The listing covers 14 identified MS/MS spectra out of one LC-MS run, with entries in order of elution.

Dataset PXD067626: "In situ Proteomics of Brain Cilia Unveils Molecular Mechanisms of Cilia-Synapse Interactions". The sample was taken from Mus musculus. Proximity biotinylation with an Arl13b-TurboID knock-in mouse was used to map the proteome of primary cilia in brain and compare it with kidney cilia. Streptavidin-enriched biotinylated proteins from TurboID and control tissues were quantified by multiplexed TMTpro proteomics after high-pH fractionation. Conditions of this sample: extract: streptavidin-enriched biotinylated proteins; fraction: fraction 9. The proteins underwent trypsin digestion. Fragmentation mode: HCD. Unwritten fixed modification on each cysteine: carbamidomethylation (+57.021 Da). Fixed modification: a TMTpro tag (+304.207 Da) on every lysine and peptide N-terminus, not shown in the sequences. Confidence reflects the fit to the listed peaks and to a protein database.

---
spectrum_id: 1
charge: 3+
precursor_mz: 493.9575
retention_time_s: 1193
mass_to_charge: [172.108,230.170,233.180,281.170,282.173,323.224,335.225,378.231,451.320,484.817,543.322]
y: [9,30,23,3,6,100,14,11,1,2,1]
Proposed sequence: THVCNLK
Posterior probability: 90%
Alternatives: -
PTMs: only the fixed ones; Formula: C52[13C]14H112N14[15N]4O17S
What each peak is: 451.320 -> y1 | 543.322 -> b2

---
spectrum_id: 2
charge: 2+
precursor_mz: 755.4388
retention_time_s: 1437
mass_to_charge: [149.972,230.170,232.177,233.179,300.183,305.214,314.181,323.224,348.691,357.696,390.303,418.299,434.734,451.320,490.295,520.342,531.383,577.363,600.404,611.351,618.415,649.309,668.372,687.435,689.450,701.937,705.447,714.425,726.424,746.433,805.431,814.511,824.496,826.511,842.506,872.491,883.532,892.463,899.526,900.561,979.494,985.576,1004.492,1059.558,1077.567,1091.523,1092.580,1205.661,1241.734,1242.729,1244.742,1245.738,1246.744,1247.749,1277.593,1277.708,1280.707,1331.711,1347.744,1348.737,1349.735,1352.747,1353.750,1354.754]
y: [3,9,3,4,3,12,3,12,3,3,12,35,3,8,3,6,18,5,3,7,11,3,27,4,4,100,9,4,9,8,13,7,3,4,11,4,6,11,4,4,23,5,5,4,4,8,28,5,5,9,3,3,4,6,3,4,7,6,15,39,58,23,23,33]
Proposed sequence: IISSHGCK
Posterior probability: 99%
Alternatives: -
PTMs: only the fixed ones; Formula: C53[13C]14H114N14[15N]4O18S
What each peak is: 305.214 -> whole tag | 390.303 -> a1 | 418.299 -> b1 | 451.320 -> y1 | 531.383 -> b2 | 600.404 -> b3-18 | 611.351 -> y2 | 618.415 -> b3 | 668.372 -> y3 | 687.435 -> b4-18 | 705.447 -> b4 | 746.433 -> prec-18^2+ | 805.431 -> y4 | 814.511 -> a5 | 824.496 -> b5-18 | 842.506 -> b5 | 892.463 -> y5 | 899.526 -> b6 | 979.494 -> y6 | 1059.558 -> b7 | 1092.580 -> y7

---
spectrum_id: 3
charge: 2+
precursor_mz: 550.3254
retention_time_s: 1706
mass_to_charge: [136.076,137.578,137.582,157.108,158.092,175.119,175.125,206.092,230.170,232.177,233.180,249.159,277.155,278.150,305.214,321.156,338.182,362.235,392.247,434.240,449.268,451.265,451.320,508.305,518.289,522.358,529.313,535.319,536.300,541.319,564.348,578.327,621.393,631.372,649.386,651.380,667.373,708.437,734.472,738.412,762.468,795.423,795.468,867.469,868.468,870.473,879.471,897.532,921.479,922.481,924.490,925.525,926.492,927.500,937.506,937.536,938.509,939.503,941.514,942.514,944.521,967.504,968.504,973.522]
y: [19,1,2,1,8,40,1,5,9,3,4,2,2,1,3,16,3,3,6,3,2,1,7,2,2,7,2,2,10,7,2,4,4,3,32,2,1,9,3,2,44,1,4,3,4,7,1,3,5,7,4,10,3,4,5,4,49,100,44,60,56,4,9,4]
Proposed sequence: GSSLLYR
Posterior probability: 99%
Alternatives: -
PTMs: only the fixed ones; Formula: C43[13C]7H83N11[15N]2O14
What each peak is: 136.076 -> immonium Y | 157.108 -> y1-18 | 158.092 -> y1-17 | 175.119 -> y1 | 305.214 -> whole tag | 321.156 -> y2-17 | 338.182 -> y2 | 362.235 -> b1 | 434.240 -> y3-17 | 449.268 -> b2 | 451.265 -> y3 | 508.305 -> a3 | 518.289 -> b3-18 | 536.300 -> b3 | 541.319 -> prec-18^2+ | 564.348 -> y4 | 631.372 -> b4-18 | 649.386 -> b4 | 651.380 -> y5 | 734.472 -> a5 | 738.412 -> y6 | 762.468 -> b5 | 897.532 -> a6 | 925.525 -> b6

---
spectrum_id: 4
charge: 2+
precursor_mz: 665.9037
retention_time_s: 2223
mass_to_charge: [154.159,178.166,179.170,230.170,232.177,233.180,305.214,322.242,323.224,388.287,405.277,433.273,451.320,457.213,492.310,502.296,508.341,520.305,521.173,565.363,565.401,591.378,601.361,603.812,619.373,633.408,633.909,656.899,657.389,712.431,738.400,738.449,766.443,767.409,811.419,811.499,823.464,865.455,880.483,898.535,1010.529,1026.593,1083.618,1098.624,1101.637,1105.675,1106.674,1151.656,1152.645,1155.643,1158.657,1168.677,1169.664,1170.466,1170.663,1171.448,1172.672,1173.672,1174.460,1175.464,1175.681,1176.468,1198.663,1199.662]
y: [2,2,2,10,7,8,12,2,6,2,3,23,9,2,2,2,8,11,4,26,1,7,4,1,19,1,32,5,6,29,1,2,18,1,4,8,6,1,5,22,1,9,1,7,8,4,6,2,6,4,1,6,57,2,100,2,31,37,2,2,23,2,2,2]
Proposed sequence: QSVFGGK
Posterior probability: 99%
Alternatives: -
PTMs: only the fixed ones; Formula: C48[13C]14H101N11[15N]4O16
What each peak is: 305.214 -> whole tag | 405.277 -> a1 | 433.273 -> b1 | 451.320 -> y1 | 492.310 -> a2 | 502.296 -> b2-18 | 508.341 -> y2 | 520.305 -> b2 | 565.363 -> y3 | 591.378 -> a3 | 601.361 -> b3-18 | 619.373 -> b3 | 656.899 -> prec-18^2+ | 657.389 -> prec-17^2+ | 712.431 -> y4 | 738.449 -> a4 | 766.443 -> b4 | 811.499 -> y5 | 823.464 -> b5 | 880.483 -> b6 | 898.535 -> y6

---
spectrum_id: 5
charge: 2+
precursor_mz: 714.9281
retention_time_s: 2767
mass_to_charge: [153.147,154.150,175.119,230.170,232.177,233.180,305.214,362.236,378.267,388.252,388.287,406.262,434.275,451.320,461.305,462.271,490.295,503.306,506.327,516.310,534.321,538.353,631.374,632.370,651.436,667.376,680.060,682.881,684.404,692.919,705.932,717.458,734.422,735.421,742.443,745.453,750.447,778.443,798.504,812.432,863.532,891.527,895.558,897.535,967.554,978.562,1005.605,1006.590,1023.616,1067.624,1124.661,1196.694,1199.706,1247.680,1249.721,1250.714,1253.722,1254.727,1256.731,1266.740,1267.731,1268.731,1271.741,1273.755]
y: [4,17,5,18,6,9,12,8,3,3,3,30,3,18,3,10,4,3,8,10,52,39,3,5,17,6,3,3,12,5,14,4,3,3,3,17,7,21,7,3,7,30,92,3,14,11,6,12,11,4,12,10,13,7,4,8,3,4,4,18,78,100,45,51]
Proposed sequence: GVGGGIPPITTR
Posterior probability: 90%
Alternatives: -
PTMs: only the fixed ones; Formula: C57[13C]7H110N16[15N]2O18
What each peak is: 175.119 -> y1 | 305.214 -> whole tag | 362.236 -> b1 | 461.305 -> b2 | 490.295 -> y4 | 632.370 -> b5 | 667.376 -> y6-17 | 684.404 -> y6 | 717.458 -> a6 | 745.453 -> b6 | 1067.624 -> y11

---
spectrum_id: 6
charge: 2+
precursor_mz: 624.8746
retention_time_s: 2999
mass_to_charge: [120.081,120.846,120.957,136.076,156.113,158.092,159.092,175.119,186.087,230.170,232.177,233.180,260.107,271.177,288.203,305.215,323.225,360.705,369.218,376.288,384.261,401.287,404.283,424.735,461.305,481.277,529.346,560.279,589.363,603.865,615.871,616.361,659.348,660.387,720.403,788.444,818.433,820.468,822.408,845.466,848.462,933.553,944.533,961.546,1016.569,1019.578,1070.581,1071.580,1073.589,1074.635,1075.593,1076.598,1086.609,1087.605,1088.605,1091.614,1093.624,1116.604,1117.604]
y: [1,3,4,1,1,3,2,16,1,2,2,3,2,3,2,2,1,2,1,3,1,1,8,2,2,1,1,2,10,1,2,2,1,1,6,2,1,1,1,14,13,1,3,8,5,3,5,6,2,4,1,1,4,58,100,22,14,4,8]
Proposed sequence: VGQMQILR
Posterior probability: 99%
Alternatives: -
PTMs: only the fixed ones; Formula: C48[13C]7H98N14[15N]2O14S
What each peak is: 158.092 -> y1-17 | 175.119 -> y1 | 271.177 -> y2-17 | 288.203 -> y2 | 305.215 -> whole tag | 376.288 -> a1 | 384.261 -> y3-17 | 401.287 -> y3 | 404.283 -> b1 | 461.305 -> b2 | 529.346 -> y4 | 589.363 -> b3 | 615.871 -> prec-18^2+ | 616.361 -> prec-17^2+ | 660.387 -> y5 | 720.403 -> b4 | 788.444 -> y6 | 820.468 -> a5 | 845.466 -> y7 | 848.462 -> b5 | 933.553 -> a6 | 961.546 -> b6 | 1074.635 -> b7

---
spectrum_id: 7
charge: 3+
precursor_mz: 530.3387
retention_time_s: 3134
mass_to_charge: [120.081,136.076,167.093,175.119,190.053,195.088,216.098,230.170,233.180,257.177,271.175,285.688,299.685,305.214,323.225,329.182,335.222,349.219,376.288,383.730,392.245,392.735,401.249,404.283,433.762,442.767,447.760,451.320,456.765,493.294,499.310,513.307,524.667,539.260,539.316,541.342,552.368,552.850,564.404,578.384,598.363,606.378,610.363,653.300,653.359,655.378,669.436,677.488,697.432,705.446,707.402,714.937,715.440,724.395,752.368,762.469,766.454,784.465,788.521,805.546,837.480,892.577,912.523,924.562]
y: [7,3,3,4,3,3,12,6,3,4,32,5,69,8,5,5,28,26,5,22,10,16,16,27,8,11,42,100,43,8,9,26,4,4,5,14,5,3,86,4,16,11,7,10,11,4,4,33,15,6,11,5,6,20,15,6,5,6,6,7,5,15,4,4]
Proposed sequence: VHGVSQLIK
Posterior probability: 99%
Alternatives: -
PTMs: only the fixed ones; Formula: C60[13C]14H127N15[15N]4O18
What each peak is: 167.093 -> internal-HG-28 | 195.088 -> internal-HG | 216.098 -> internal-SQ | 271.175 -> b2^2+ | 299.685 -> b3^2+ | 305.214 -> whole tag | 329.182 -> internal-SQL | 349.219 -> b4^2+ | 376.288 -> a1 | 383.730 -> b5-18^2+ | 392.735 -> b5^2+ | 404.283 -> b1 | 447.760 -> b6-18^2+ | 451.320 -> y1 | 456.765 -> b6^2+ | 513.307 -> b7^2+ | 524.667 -> prec-17^3+ | 541.342 -> b2 | 564.404 -> y2 | 598.363 -> b3 | 669.436 -> a4 | 677.488 -> y3 | 697.432 -> b4 | 766.454 -> b5-18 | 784.465 -> b5 | 788.521 -> y4-17 | 805.546 -> y4 | 892.577 -> y5 | 912.523 -> b6

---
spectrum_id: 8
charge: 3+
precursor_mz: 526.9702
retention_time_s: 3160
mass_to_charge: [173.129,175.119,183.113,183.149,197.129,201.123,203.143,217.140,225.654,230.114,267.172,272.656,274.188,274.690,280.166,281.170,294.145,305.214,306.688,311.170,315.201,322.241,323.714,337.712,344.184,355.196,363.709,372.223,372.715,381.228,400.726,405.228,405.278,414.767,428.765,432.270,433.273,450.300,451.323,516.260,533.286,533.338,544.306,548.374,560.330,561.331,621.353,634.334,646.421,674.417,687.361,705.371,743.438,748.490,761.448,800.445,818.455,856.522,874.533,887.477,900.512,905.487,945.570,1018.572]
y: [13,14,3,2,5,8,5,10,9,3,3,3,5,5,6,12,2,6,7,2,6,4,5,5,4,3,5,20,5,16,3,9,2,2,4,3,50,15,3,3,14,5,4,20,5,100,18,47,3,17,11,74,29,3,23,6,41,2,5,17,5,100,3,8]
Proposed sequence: QQISLATQMVR
Posterior probability: 99%
Alternatives: -
PTMs: only the fixed ones; Formula: C61[13C]7H120N18[15N]2O20S
What each peak is: 173.129 -> internal-IS-28 | 175.119 -> y1 | 183.113 -> internal-IS-18 | 201.123 -> internal-IS | 230.114 -> internal-TQ | 274.188 -> y2 | 305.214 -> whole tag | 344.184 -> y6-18^2+ | 400.726 -> y7-18^2+ | 405.228 -> y3 | 405.278 -> a1 | 433.273 -> b1 | 516.260 -> y4-17 | 533.286 -> y4 | 533.338 -> a2 | 544.306 -> b2-17 | 561.331 -> b2 | 634.334 -> y5 | 646.421 -> a3 | 674.417 -> b3 | 687.361 -> y6-18 | 705.371 -> y6 | 743.438 -> b4-18 | 761.448 -> b4 | 800.445 -> y7-18 | 818.455 -> y7 | 856.522 -> b5-18 | 874.533 -> b5 | 887.477 -> y8-18 | 905.487 -> y8 | 945.570 -> b6 | 1018.572 -> y9

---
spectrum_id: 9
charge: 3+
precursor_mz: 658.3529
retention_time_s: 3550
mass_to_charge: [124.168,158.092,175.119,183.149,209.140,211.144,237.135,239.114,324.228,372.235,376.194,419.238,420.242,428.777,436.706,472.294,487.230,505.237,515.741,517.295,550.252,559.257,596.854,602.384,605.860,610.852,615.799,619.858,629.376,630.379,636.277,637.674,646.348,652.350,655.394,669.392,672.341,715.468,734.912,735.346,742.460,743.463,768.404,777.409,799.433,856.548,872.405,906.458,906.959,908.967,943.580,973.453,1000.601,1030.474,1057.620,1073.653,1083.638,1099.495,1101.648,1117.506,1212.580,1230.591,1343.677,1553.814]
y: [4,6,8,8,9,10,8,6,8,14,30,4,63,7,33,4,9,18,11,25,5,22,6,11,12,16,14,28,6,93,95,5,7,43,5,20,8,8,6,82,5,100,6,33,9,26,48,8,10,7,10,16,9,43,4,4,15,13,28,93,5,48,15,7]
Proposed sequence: DPLLLSGTHVMEGSGR
Posterior probability: 99%
Alternatives: -
PTMs: only the fixed ones; Formula: C78[13C]7H142N22[15N]2O27S
What each peak is: 158.092 -> y1-17 | 175.119 -> y1 | 183.149 -> internal-PL-28 | 209.140 -> internal-HV-28 | 211.144 -> internal-PL | 237.135 -> internal-HV | 239.114 -> internal-TH | 324.228 -> internal-PLL | 376.194 -> y4 | 420.242 -> b1 | 436.706 -> y8^2+ | 487.230 -> y9^2+ | 505.237 -> y5 | 515.741 -> y10^2+ | 517.295 -> b2 | 550.252 -> y11-18^2+ | 559.257 -> y11^2+ | 602.384 -> a3 | 610.852 -> b9-18^2+ | 615.799 -> y12^2+ | 619.858 -> b9^2+ | 630.379 -> b3 | 636.277 -> y6 | 652.350 -> prec-18^3+ | 669.392 -> b10^2+ | 672.341 -> y13^2+ | 715.468 -> a4 | 734.912 -> b11^2+ | 735.346 -> y7 | 743.463 -> b4 | 768.404 -> y15-18^2+ | 777.409 -> y15^2+ | 799.433 -> b12^2+ | 856.548 -> b5 | 872.405 -> y8 | 943.580 -> b6 | 973.453 -> y9 | 1000.601 -> b7 | 1030.474 -> y10 | 1073.653 -> a8 | 1083.638 -> b8-18 | 1099.495 -> y11-18 | 1101.648 -> b8 | 1117.506 -> y11 | 1212.580 -> y12-18 | 1230.591 -> y12 | 1343.677 -> y13 | 1553.814 -> y15

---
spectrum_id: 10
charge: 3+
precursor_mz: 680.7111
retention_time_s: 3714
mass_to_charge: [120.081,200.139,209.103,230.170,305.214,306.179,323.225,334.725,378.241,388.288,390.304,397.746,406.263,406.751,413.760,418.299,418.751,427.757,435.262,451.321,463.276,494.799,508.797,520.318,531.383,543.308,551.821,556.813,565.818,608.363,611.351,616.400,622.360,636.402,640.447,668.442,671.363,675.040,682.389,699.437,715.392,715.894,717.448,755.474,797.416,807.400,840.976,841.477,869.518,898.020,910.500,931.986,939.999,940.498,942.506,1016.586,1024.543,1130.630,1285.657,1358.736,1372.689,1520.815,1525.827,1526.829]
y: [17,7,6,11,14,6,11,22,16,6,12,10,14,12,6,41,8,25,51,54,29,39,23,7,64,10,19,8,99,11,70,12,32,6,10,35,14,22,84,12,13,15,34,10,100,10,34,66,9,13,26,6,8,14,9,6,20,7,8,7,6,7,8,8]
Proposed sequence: IIHSGGFNLDACK
Posterior probability: 99%
Alternatives: -
PTMs: only the fixed ones; Formula: C78[13C]14H148N20[15N]4O25S
What each peak is: 120.081 -> immonium F | 305.214 -> whole tag | 306.179 -> y2^2+ | 334.725 -> b3^2+ | 378.241 -> b4^2+ | 390.304 -> a1 | 397.746 -> b5-18^2+ | 406.751 -> b5^2+ | 418.299 -> b1 | 435.262 -> b6^2+ | 451.321 -> y1 | 508.797 -> b7^2+ | 531.383 -> b2 | 556.813 -> b8-18^2+ | 565.818 -> b8^2+ | 611.351 -> y2 | 622.360 -> b9^2+ | 640.447 -> a3 | 668.442 -> b3 | 671.363 -> b10-17^2+ | 675.040 -> prec-17^3+ | 682.389 -> y3 | 715.392 -> b11^2+ | 715.894 -> b11^2+ M+1 | 755.474 -> b4 | 797.416 -> y4 | 869.518 -> b6 | 910.500 -> y5 | 1016.586 -> b7 | 1024.543 -> y6 | 1130.630 -> b8 | 1285.657 -> y9 | 1358.736 -> b10 | 1372.689 -> y10

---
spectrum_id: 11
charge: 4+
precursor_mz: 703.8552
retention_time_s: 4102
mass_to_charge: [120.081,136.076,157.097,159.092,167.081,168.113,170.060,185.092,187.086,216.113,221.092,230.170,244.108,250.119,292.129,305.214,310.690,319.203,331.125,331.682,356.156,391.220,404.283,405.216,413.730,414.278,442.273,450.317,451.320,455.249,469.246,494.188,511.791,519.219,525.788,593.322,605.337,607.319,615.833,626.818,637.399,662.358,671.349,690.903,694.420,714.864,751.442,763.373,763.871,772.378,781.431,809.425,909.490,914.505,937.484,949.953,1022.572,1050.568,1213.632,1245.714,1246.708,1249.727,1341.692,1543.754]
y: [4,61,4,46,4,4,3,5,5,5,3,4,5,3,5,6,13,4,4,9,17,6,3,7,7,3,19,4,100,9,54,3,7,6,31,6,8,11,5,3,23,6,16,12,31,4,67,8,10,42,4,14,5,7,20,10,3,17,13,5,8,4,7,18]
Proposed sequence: HYGFQLYQSDPSGNYGGWK
Posterior probability: 99%
Alternatives: -
PTMs: only the fixed ones; Formula: C118[13C]14H184N28[15N]4O36
What each peak is: 120.081 -> immonium F | 136.076 -> immonium Y | 157.097 -> internal-PS-28 | 159.092 -> immonium W | 167.081 -> internal-PS-18 | 185.092 -> internal-PS | 216.113 -> internal-GW-28 | 221.092 -> internal-YG | 244.108 -> internal-GW | 292.129 -> internal-YQ | 305.214 -> whole tag | 310.690 -> y2-17^2+ | 319.203 -> y2^2+ | 331.125 -> internal-QSD | 331.682 -> b3^2+ | 356.156 -> internal-PSGN | 405.216 -> b4^2+ | 414.278 -> a1 | 442.273 -> b1 | 451.320 -> y1 | 469.246 -> b5^2+ | 494.188 -> internal-YQSD | 519.219 -> internal-PSGNY | 525.788 -> b6^2+ | 605.337 -> b2 | 607.319 -> b7^2+ | 626.818 -> y9-17^2+ | 637.399 -> y2 | 662.358 -> b3 | 671.349 -> b8^2+ | 694.420 -> y3 | 714.864 -> b9^2+ | 751.442 -> y4 | 763.373 -> b10-18^2+ | 763.871 -> b10-17^2+ | 772.378 -> b10^2+ | 781.431 -> a4 | 809.425 -> b4 | 909.490 -> a5 | 914.505 -> y5 | 937.484 -> b5 | 949.953 -> b14^2+ | 1022.572 -> a6 | 1050.568 -> b6 | 1213.632 -> b7 | 1341.692 -> b8 | 1543.754 -> b10

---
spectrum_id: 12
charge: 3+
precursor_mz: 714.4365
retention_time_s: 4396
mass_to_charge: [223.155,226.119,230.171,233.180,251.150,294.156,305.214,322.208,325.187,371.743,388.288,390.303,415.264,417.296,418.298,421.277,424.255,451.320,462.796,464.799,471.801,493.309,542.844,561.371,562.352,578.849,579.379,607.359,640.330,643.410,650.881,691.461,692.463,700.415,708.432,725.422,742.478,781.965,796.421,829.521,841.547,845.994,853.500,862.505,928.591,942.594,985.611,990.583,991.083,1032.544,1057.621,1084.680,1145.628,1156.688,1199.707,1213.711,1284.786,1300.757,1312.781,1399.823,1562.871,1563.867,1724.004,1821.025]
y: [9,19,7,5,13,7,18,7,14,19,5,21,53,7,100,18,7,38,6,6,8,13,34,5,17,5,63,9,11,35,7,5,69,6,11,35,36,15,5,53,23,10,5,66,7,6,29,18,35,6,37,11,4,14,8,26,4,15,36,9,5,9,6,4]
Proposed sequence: LPQVVTDVGVHLQK
Posterior probability: 99%
Alternatives: -
PTMs: only the fixed ones; Formula: C85[13C]14H167N21[15N]4O26
What each peak is: 223.155 -> internal-HL-28 | 226.119 -> internal-PQ | 251.150 -> internal-HL | 294.156 -> internal-GVH | 305.214 -> whole tag | 325.187 -> internal-PQV | 390.303 -> a1 | 415.264 -> y4^2+ | 418.298 -> b1 | 424.255 -> internal-PQVV | 451.320 -> y1 | 464.799 -> y5^2+ | 493.309 -> y6^2+ | 542.844 -> y7^2+ | 561.371 -> y2-18 | 562.352 -> y2-17 | 579.379 -> y2 | 640.330 -> internal-PQVVTD | 643.410 -> b3 | 650.881 -> y9^2+ | 692.463 -> y3 | 700.415 -> y10^2+ | 708.432 -> prec-18^3+ | 725.422 -> b11^2+ | 742.478 -> b4 | 781.965 -> b12^2+ | 829.521 -> y4 | 841.547 -> b5 | 845.994 -> b13^2+ | 853.500 -> y13-18^2+ | 862.505 -> y13^2+ | 928.591 -> y5 | 942.594 -> b6 | 985.611 -> y6 | 1057.621 -> b7 | 1084.680 -> y7 | 1156.688 -> b8 | 1199.707 -> y8 | 1213.711 -> b9 | 1284.786 -> a10 | 1300.757 -> y9 | 1312.781 -> b10 | 1399.823 -> y10 | 1724.004 -> y13

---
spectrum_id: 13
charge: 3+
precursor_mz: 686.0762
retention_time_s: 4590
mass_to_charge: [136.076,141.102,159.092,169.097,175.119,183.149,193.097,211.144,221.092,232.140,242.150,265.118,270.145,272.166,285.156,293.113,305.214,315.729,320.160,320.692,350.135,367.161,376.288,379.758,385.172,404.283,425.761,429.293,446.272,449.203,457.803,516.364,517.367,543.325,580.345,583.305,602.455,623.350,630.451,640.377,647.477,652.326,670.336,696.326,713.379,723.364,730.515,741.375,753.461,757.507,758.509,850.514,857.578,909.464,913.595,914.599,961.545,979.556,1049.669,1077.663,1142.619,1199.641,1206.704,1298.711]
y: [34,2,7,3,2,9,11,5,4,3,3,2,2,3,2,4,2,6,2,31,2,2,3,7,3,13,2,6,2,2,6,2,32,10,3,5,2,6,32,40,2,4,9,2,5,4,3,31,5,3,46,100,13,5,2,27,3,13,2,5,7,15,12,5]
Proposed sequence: VLIQVGYEPLPPTIGR
Posterior probability: 99%
Alternatives: -
PTMs: only the fixed ones; Formula: C90[13C]7H159N21[15N]2O25
What each peak is: 136.076 -> immonium Y | 175.119 -> y1 | 183.149 -> internal-PL-28 | 193.097 -> internal-GY-28 | 211.144 -> internal-PL | 221.092 -> internal-GY | 232.140 -> y2 | 242.150 -> internal-IQ | 265.118 -> internal-YE-28 | 272.166 -> y5^2+ | 285.156 -> internal-QVG | 293.113 -> internal-YE | 305.214 -> whole tag | 320.160 -> internal-VGY | 320.692 -> y6^2+ | 350.135 -> internal-GYE | 376.288 -> a1 | 404.283 -> b1 | 425.761 -> y8^2+ | 446.272 -> y4 | 449.203 -> internal-VGYE | 517.367 -> b2 | 543.325 -> y5 | 602.455 -> a3 | 623.350 -> y6-17 | 630.451 -> b3 | 640.377 -> y6 | 730.515 -> a4 | 753.461 -> y7 | 758.509 -> b4 | 850.514 -> y8 | 857.578 -> b5 | 914.599 -> b6 | 961.545 -> y9-18 | 979.556 -> y9 | 1049.669 -> a7 | 1077.663 -> b7 | 1142.619 -> y10 | 1199.641 -> y11 | 1206.704 -> b8 | 1298.711 -> y12

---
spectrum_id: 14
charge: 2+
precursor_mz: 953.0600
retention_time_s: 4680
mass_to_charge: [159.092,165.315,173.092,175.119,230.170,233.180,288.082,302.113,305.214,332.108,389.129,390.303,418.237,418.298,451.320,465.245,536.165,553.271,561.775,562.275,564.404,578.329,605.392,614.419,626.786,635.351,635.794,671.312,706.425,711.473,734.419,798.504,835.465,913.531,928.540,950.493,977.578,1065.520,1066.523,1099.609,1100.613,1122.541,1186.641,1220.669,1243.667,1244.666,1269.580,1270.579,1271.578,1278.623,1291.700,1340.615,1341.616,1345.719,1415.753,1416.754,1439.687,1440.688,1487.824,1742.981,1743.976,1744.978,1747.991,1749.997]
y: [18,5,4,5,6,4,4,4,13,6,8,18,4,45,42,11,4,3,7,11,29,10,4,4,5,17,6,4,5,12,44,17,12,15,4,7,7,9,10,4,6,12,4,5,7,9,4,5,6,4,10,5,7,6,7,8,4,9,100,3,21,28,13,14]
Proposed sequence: LPVANEYLLLSGGVR
Posterior probability: 90%
Alternatives: -
PTMs: only the fixed ones; Formula: C81[13C]7H146N20[15N]2O24
What each peak is: 175.119 -> y1 | 305.214 -> whole tag | 390.303 -> a1 | 418.298 -> b1 | 614.419 -> b3 | 928.540 -> b6 | 977.578 -> y9 | 1220.669 -> y11 | 1291.700 -> y12 | 1487.824 -> y14